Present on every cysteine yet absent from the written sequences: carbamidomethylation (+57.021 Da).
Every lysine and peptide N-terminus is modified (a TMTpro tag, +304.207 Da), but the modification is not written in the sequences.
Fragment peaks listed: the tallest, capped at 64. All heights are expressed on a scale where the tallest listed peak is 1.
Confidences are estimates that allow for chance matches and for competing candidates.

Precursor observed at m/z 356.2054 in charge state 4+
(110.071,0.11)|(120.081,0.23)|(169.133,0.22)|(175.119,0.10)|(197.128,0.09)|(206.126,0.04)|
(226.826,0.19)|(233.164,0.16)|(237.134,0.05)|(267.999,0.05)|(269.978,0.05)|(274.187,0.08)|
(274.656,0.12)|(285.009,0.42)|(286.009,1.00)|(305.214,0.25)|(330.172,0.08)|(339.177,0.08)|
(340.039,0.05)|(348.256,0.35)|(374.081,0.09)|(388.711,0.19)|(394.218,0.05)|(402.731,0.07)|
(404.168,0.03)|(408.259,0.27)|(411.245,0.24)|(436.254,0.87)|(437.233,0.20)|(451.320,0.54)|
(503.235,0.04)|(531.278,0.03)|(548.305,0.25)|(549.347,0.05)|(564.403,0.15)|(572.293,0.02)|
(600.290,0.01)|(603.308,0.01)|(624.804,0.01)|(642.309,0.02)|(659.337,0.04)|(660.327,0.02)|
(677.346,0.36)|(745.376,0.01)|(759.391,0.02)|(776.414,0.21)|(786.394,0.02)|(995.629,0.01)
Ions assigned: 110.071 immonium H, 169.133 internal PV-CO, 175.119 y1, 197.128 internal PV, 206.126 y3^2, 237.134 internal HV, 274.187 y2, 274.656 y4^2, 305.214 whole tag, 330.172 y5-H2O^2, 339.177 y5^2, 388.711 y6^2, 394.218 y3-NH3, 404.168 internal EHH, 408.259 a1, 411.245 y3, 436.254 b1, 437.233 y7^2, 503.235 internal VEHH, 531.278 y4-NH3, 548.305 y4, 600.290 internal PVEHH, 659.337 y5-H2O, 677.346 y5, 759.391 y6-NH3, 776.414 y6
Suggested sequence: MLPVEHHVR (confidence 0.99)
Mods: only the fixed ones; Formula: C57[13C]7H105N17[15N]2O15S; Monoisotopic mass: 1420.7934 Da; Error: -0.6 ppm; Matched intensity: 53%; Cleavages seen: 8 of 8; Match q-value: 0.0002; Source protein: Probable chemoreceptor glutamine deamidase CheD (cheD, Q6MJE9); Protein positions: 1-9; Organism: Bdellovibrio bacteriovorus

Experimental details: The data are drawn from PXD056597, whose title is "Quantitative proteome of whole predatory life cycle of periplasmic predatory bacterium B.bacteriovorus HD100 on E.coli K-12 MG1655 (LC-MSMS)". The sample material stems from Bdellovibrio bacteriovorus HD100. Experimental condition: strain: HD100 and K-12 MG1655; material: cell pellet; genotype: wild type; medium: Ca/HEPES buffer. Proteins were cut into peptides with trypsin. The mass spectrometer was Orbitrap Fusion Lumos.